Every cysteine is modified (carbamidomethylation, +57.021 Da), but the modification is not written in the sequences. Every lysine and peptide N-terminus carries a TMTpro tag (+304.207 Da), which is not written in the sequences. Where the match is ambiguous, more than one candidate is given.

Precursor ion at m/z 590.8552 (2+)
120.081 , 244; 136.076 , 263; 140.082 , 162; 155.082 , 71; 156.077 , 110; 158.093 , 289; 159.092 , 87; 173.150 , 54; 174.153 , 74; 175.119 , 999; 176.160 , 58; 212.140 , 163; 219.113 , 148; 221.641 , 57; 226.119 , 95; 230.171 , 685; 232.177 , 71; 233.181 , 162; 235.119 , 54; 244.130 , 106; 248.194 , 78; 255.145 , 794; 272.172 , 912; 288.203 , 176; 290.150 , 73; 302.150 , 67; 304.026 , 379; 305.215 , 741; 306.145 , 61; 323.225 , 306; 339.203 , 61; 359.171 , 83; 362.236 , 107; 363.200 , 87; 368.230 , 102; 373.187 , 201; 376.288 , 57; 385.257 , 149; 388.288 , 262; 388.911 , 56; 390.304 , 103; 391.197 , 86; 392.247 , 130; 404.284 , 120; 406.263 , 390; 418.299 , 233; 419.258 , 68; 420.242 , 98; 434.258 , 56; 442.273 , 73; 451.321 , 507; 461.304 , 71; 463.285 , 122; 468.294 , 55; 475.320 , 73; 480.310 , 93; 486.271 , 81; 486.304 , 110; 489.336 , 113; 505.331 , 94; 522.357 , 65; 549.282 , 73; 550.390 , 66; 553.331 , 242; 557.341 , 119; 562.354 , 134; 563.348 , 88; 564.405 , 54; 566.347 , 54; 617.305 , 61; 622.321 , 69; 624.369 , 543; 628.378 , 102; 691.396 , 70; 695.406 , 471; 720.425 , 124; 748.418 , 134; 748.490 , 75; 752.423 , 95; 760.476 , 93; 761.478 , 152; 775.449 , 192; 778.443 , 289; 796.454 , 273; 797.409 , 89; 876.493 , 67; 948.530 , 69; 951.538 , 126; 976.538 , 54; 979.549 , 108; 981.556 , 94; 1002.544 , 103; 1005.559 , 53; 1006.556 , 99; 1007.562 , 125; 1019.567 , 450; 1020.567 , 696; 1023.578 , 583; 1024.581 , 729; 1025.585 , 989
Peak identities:
- 175.119: y1
- 272.172: y2
- 385.257: y3
- 486.304: y4
- 557.341: y5
- 628.378: y6
- 775.449: y7
- 406.263: b1
- 553.331: b2
- 624.369: b3
- 695.406: b4
- 796.454: b5
- 158.093: y1-17
- 255.145: y2-17
- 368.230: y3-17
- 468.294: y4-18
- 778.443: b5-18
- 226.119: internal-AAT-18
- 244.130: internal-AAT
- 290.150: internal-FAA
- 391.197: internal-FAAT
- 120.081: immonium F
- 305.215: tag ion
Assignment: TFAATIPR (confident, 99%)
Mods: only the fixed ones
Molecular formula: C48[13C]7H90N12[15N]2O14
Calculated mass: 1179.6936 Da
Precursor error: +1.9 ppm
Share of listed intensity explained: 38%
Bond coverage: 7 of 7
Measured neutral mass: 1179.696 Da

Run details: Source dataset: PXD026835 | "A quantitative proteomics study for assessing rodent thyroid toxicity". In terms of species, the sample is from Rattus norvegicus. Recorded for this sample: strain: Wistar (RjHan:WI), male; material: liver; fraction: 1. Digestion was done with trypsin. Data were collected with HCD fragmentation on Q Exactive HF.